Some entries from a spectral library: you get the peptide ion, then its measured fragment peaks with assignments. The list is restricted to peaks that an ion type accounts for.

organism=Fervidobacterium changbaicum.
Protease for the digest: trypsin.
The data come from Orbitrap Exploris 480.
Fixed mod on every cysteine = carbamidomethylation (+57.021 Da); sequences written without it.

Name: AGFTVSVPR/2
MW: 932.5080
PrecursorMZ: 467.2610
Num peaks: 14
120.08 100 F immonium
129.07 4 b(2)
173.13 10 internal TV-28
175.12 12 y(1)
201.12 6 internal TV
221.13 5 y(4)-17^2
255.14 11 y(2)-17
272.17 13 y(2)
276.14 6 b(3)
359.17 5 b(4)-18
371.24 6 y(3)
458.27 41 y(4)
557.34 27 y(5)
658.39 31 y(6)
Estimated probability: 99%